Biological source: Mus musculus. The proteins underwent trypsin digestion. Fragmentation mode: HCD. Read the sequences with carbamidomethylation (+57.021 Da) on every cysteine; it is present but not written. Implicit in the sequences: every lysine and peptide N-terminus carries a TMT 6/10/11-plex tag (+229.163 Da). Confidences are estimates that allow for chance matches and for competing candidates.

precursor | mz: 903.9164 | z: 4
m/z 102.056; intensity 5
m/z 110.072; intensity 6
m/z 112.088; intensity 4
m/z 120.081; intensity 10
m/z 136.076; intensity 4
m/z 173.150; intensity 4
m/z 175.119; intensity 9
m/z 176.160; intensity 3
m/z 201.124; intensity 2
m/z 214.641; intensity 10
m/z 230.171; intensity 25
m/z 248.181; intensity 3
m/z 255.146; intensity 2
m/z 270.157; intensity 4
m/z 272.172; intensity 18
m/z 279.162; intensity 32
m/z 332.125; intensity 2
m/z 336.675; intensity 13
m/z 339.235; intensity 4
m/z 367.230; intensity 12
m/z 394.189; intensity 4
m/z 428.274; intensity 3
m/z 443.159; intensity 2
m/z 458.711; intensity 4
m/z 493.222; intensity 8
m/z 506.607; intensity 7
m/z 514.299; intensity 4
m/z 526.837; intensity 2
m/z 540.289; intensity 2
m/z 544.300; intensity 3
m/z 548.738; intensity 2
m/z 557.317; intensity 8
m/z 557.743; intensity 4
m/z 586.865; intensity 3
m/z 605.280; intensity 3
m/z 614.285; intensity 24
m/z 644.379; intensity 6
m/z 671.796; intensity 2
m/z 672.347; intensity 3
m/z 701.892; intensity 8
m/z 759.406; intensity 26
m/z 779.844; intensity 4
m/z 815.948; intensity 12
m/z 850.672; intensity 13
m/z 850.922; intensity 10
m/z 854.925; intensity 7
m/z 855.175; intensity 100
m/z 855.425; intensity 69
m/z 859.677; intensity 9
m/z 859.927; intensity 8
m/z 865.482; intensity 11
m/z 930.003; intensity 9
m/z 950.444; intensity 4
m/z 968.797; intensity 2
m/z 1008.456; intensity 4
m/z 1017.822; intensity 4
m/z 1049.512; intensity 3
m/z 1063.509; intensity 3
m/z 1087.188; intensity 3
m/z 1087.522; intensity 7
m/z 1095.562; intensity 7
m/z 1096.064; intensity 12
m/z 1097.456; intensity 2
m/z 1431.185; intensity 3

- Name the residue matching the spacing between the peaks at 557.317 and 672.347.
  The gap equals 115.030 and corresponds to aspartate (D), which has a residue mass of 115.027.

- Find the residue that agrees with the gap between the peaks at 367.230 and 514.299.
  Subtraction gives 147.069, which matches the residue mass of phenylalanine (F) (147.068).

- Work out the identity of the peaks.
  - y1 +R, 175.119
- y2 +P, 272.172
- y3 +R, 428.274
- y3²⁺, 214.641
- y4 +E, 557.317
- y4²⁺, 279.162
- y5 +D, 672.347
- y5²⁺, 336.675
- y6²⁺ +D, 394.189
- y7²⁺ +E, 458.711
- b1 +H, 367.230
- b2 +F, 514.299
- b6²⁺, 586.865
- b7²⁺ +D, 644.379
- b8²⁺ +D, 701.892
- b9²⁺ +D, 759.406
- b9³⁺, 506.607
- b10²⁺ +L, 815.948
- b10³⁺, 544.300
- b11²⁺ +V, 865.482
- b12²⁺ +E, 930.003
- y2-NH3, 255.146
- y4-NH3, 540.289
- y4-H2O²⁺, 270.157
- y8-H3PO4²⁺, 493.222
- y9-H3PO4²⁺, 557.743
- y10-H3PO4²⁺, 614.285
- y11-H3PO4²⁺, 671.796
- b15-H3PO4²⁺, 1095.562
- a1, 339.235
- imm E, 102.056
- imm H, 110.072
- imm R-NH3, 112.088
- imm F, 120.081
- intact tag, 230.171
- b15-H3PO4²⁺+i, 1096.064

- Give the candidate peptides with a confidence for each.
  HFSTLKDDDLVEFS(+79.97)DLES(+79.97)EDDERPR - firm

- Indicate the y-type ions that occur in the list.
  y1, y2, y3, y4, y5, y6 and y7.